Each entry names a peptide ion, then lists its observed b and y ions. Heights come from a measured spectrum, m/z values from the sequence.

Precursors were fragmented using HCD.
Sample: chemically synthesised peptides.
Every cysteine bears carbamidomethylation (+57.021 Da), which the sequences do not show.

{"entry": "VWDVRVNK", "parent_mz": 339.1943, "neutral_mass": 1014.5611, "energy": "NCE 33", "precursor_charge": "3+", "peakList": [[147.113, 54, "y1"], [261.156, 19, "y2"], [308.200, 23, "y5^2"], [360.224, 5, "y3"], [365.714, 14, "y6^2"], [516.325, 18, "y4"], [615.394, 84, "y5"], [730.421, 100, "y6"]]}

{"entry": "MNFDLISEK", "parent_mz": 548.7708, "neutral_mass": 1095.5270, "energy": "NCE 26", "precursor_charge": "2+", "peakList": [[147.113, 6, "y1"], [246.091, 55, "b2"], [276.155, 4, "y2"], [363.187, 34, "y3"], [393.159, 6, "b3"], [426.229, 4, "y7^2"], [476.271, 18, "y4"], [483.251, 3, "y8^2"], [508.186, 3, "b4"], [589.356, 23, "y5"], [621.270, 3, "b5"], [704.383, 38, "y6"], [734.354, 1, "b6"], [851.451, 100, "y7"], [965.494, 61, "y8"]]}

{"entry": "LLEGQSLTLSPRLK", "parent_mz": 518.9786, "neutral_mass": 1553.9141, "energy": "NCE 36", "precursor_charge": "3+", "peakList": [[147.113, 3, "y1"], [227.175, 26, "b2"], [257.179, 1, "y4^2"], [260.197, 2, "y2"], [300.695, 4, "y5^2"], [356.218, 2, "b3"], [407.761, 4, "y7^2"], [416.298, 3, "y3"], [464.303, 2, "y8^2"], [507.819, 4, "y9^2"], [513.351, 48, "y4"], [541.298, 2, "b5"], [571.848, 2, "y10^2"], [600.383, 81, "y5"], [628.330, 3, "b6"], [664.880, 6, "y12^2"], [713.467, 55, "y6"], [721.422, 2, "y13^2"], [814.515, 100, "y7"], [927.599, 26, "y8"], [1014.631, 40, "y9"], [1142.689, 1, "y10"], [1199.711, 6, "y11"]]}

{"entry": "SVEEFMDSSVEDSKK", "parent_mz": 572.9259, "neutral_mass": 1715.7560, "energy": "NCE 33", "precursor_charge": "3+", "peakList": [[147.113, 27, "y1"], [187.108, 97, "b2"], [275.208, 11, "y2"], [316.150, 11, "b3"], [353.193, 5, "y6^2"], [362.240, 29, "y3"], [396.709, 3, "y7^2"], [440.225, 14, "y8^2"], [445.193, 7, "b4"], [477.267, 30, "y4"], [497.738, 19, "y9^2"], [563.258, 32, "y10^2"], [592.261, 4, "b5"], [606.309, 51, "y5"], [636.792, 55, "y11^2"], [701.314, 16, "y12^2"], [705.378, 27, "y6"], [765.835, 46, "y13^2"], [792.410, 35, "y7"], [815.369, 2, "y14^2"], [879.442, 67, "y8"], [994.469, 100, "y9"], [1125.509, 48, "y10"], [1272.578, 25, "y11"]]}

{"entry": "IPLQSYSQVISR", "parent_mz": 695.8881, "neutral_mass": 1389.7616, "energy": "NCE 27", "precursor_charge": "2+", "peakList": [[175.119, 3, "y1"], [211.144, 27, "b2"], [262.151, 7, "y2"], [324.228, 7, "b3"], [375.235, 5, "y3"], [452.287, 9, "b4"], [474.303, 4, "y4"], [534.278, 4, "y9^2"], [539.319, 3, "b5"], [590.820, 4, "y10^2"], [602.362, 4, "y5"], [639.346, 100, "y11^2"], [689.394, 15, "y6"], [702.382, 1, "b6"], [852.457, 12, "y7"], [939.489, 31, "y8"], [1016.541, 2, "b9"], [1067.548, 23, "y9"], [1180.632, 16, "y10"], [1277.685, 4, "y11"]]}

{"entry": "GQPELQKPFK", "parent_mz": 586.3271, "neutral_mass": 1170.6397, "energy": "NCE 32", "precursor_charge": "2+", "peakList": [[147.113, 11, "y1"], [186.087, 31, "b2"], [294.181, 2, "y2"], [391.234, 13, "y3"], [412.183, 1, "b4"], [445.261, 2, "y7^2"], [493.787, 100, "y8^2"], [513.274, 4, "b9^2"], [519.329, 8, "y4"], [647.388, 6, "y5"], [760.472, 19, "y6"], [889.514, 10, "y7"], [986.567, 57, "y8"], [1025.542, 5, "b9"]]}

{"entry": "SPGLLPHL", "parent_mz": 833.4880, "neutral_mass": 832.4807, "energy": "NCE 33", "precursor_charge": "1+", "peakList": [[242.114, 15, "b3"], [269.161, 43, "y2"], [355.198, 18, "b4"], [366.214, 100, "y3"], [468.282, 10, "b5"], [479.298, 5, "y4"], [565.334, 2, "b6"], [649.403, 4, "y6"], [702.393, 5, "b7"], [746.456, 3, "y7"]]}

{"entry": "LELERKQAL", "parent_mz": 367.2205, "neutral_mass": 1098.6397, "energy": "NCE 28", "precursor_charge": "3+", "peakList": [[132.102, 20, "y1"], [203.139, 18, "y2"], [243.134, 19, "b2"], [308.200, 13, "y5^2"], [331.198, 2, "y3"], [372.722, 21, "y6^2"], [429.264, 88, "y7^2"], [449.261, 2, "b7^2"], [459.293, 3, "y4"], [484.780, 62, "b8^2"], [493.785, 100, "y8^2"], [615.394, 10, "y5"], [744.436, 28, "y6"], [769.457, 1, "b6"], [857.520, 3, "y7"]]}

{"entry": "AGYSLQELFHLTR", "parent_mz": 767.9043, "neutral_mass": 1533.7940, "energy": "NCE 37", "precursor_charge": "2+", "peakList": [[129.066, 7, "b2"], [175.119, 42, "y1"], [276.167, 31, "y2"], [292.129, 19, "b3"], [379.161, 19, "b4"], [389.251, 27, "y3"], [492.245, 6, "b5"], [526.310, 59, "y4"], [578.827, 5, "y9^2"], [622.343, 6, "y10^2"], [673.378, 64, "y5"], [786.462, 69, "y6"], [862.430, 3, "b8"], [915.505, 91, "y7"], [1009.499, 6, "b9"], [1043.563, 100, "y8"], [1156.647, 39, "y9"], [1243.679, 39, "y10"]]}